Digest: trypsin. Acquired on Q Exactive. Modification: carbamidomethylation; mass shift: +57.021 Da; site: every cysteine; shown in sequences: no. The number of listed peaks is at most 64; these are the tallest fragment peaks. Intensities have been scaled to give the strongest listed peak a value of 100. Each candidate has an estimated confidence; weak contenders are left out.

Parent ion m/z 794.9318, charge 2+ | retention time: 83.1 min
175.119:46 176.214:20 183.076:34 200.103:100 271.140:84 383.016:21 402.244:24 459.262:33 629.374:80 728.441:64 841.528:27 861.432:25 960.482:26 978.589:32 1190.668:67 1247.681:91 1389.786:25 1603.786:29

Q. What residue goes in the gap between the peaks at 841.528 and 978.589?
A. Spacing 137.061 -> histidine (H), residue mass 137.059.

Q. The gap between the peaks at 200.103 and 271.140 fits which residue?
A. A difference of 71.037 is observed; it matches alanine (A), residue mass 71.037.

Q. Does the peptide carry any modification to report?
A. No, nothing to report.

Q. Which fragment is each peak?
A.
y1 +R 175.119
y3 +NL 402.244
y4 +G 459.262
y6 +GL 629.374
y7 +V 728.441
y8 +L 841.528
y9 +H 978.589
y11 +PD 1190.668
y12 +G 1247.681
y14 +AA 1389.786
b2 +AQ 200.103
b3 +A 271.140
b9 861.432
b10 +V 960.482
b2-NH3 183.076

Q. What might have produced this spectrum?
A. AQAAGPDHLVGLGNLR
P(correct): 99%

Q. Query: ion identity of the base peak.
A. That's b2 at m/z 200.103, in other words the first 2 residues (AQ), charge 1+.